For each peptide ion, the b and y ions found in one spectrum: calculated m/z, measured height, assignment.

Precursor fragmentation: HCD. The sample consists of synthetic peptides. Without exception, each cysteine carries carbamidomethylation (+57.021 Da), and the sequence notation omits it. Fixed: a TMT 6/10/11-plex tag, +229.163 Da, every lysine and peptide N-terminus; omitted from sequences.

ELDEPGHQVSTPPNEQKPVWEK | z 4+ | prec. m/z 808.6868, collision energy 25
504.2534 23 b7^2
568.2827 62 b8^2
587.3238 15 b3
604.0136 23 y11^3
617.8169 54 b9^2
661.3329 15 b10^2
711.8568 15 b11^2
716.3664 15 b4
788.1022 8 y16^3
839.4603 23 y18^3
856.9904 8 y10^2
870.4406 8 b6
882.4744 15 y19^3
887.5188 8 y5
905.5168 100 y11^2
956.0406 23 y12^2
999.5566 62 y13^2
1007.4995 8 b7
1049.0908 38 y14^2
1113.1201 15 y15^2

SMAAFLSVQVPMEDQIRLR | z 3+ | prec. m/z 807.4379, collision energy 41
175.1190 29 y1
288.2030 8 y2
317.2022 16 b1
343.2270 4 y5^2
400.7405 2 y6^2
444.3041 2 y3
448.2427 18 b2
465.2618 1 y7^2
519.2798 45 b3
557.3882 1 y4
579.3084 6 y9^2
590.3170 100 b4
685.4468 8 y5
737.3854 75 b5
800.4737 3 y6
850.4694 21 b6
929.5163 1 y7
937.5015 19 b7
1036.5698 1 b8
1060.5568 1 y8
1157.6095 6 y9
1164.6284 2 b9

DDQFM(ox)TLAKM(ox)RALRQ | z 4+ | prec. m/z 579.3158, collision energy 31
444.6096 40 y9^3
460.2241 60 b2
527.3040 40 y11^3
588.2827 100 b3
619.0130 20 y13^3
716.9346 20 y10^2
735.3511 40 b4

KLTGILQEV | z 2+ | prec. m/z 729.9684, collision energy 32
118.0863 5 y1
247.1288 2 y2
375.1874 6 y3
429.7943 14 b4^2
486.3363 46 b5^2
488.2715 2 y4
542.8784 65 b6^2
587.4281 8 b1
606.9077 100 b7^2
671.4290 93 b8^2
700.5121 4 b2
801.5599 4 b3
858.5813 7 b4
971.6653 18 b5
1084.7494 15 b6
1212.8080 4 b7

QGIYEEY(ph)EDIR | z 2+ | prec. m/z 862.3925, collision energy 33
175.1190 17 y1
288.2030 100 y2
358.2288 16 b1
403.2299 3 y3
415.2502 8 b2
528.3343 15 b3
691.3976 8 b4
775.3022 3 y5
820.4402 9 b5
904.3448 3 y6
949.4828 8 b6
1033.3875 1 y7
1192.5125 2 b7
1196.4507 7 y8
1309.5348 1 y9
1321.5551 2 b8
1366.5563 8 y10
1436.5820 29 b9
1549.6661 3 b10

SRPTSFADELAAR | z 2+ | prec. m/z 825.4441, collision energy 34
175.1190 54 y1
246.1561 8 y2
317.2022 15 b1
430.2773 32 y4
473.3033 28 b2
546.2878 24 b8^2
559.3198 100 y5
610.8091 26 b9^2
667.3466 33 y12^2
702.8697 28 b11^2
738.3882 21 b12^2
1091.5682 55 b8
1177.5848 41 y11
1220.6108 20 b9
1333.6859 6 y12
1475.7692 15 b12

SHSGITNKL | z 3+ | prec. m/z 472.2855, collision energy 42
132.1019 7 y1
227.6342 81 b2^2
271.1502 63 b3^2
299.6609 100 b4^2
317.2022 47 b1
356.2030 5 b5^2
406.7268 2 b6^2
454.2611 76 b2
489.3598 47 y2
541.2932 36 b3
598.3146 99 b4
603.4027 44 y3
704.4504 59 y4
711.3987 8 b5
817.5345 2 y5
874.5559 3 y6

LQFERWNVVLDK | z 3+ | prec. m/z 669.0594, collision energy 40
343.2543 30 b1
376.2757 100 y1
452.2661 17 b5^2
471.3128 33 b2
491.3027 42 y2
602.3273 30 b7^2
604.3867 60 y3
618.3813 20 b3
629.8771 14 y8^2
651.8615 21 b8^2
694.3984 2 y9^2
701.3956 20 b9^2
703.4551 43 y4
747.4238 26 b4
757.9377 9 b10^2
767.9326 6 y10^2
802.5236 12 y5
815.4512 36 b11^2
831.9619 15 y11^2
903.5250 4 b5
1089.6042 1 b6
1102.6458 11 y7
1203.6472 5 b7
1302.7156 4 b8
1401.7841 6 b9
1514.8680 2 b10
1629.8950 4 b11

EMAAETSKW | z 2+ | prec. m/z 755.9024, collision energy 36
359.2128 100 b1
490.2533 77 b2
561.2904 73 b3
562.3550 23 y2
632.3275 55 b4
649.3871 41 y3
653.8575 21 b8^2
750.4348 46 y4
761.3701 72 b5
862.4178 41 b6
879.4774 29 y5
949.4498 24 b7
950.5145 42 y6
1021.5516 37 y7
1152.5920 46 y8

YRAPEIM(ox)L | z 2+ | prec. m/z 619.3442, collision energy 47
132.1019 10 y1
279.1373 7 y2
359.2159 11 b4^2
393.2336 23 b1
423.2311 10 y7^2
423.7372 100 b5^2
480.2792 10 b6^2
549.3347 13 b2
620.3718 5 b3
689.3538 8 y6
717.4245 2 b4
845.4550 2 y7
846.4671 33 b5
959.5512 4 b6

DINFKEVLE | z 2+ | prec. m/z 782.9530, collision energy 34
148.0604 1 y1
261.1445 3 y2
345.1971 44 b1
458.2812 15 b2
538.8289 19 b5^2
572.3242 15 b3
603.3502 100 b6^2
652.8843 80 b7^2
709.4264 49 b8^2
719.3926 10 b4
846.5134 8 y5
993.5818 5 y6
1076.6505 2 b5
1107.6248 6 y7
1205.6930 1 b6
1220.7089 5 y8

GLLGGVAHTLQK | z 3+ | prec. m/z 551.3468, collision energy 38
252.6708 1 y2^2
287.1917 6 b1
309.2128 1 y3^2
376.2757 70 y1
400.2757 18 b2
428.2661 30 y5^2
463.7847 5 y6^2
467.7872 42 b8^2
504.3343 99 y2
513.3598 16 b3
518.3110 39 b9^2
570.3813 10 b4
574.8531 4 b10^2
617.4184 82 y3
626.8824 2 y10^2
627.4027 75 b5
638.8824 5 b11^2
718.4661 82 y4
726.4711 72 b6
797.5082 100 b7
855.5250 10 y5
926.5621 3 y6
934.5671 2 b8

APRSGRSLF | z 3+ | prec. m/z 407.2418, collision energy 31
166.0863 100 y1
277.6842 36 b3^2
279.1703 7 y2
301.2073 76 b1
349.7110 7 b5^2
427.7615 9 b6^2
460.2591 38 y8^2
522.3035 7 y4
579.3250 29 y5
666.3569 82 y6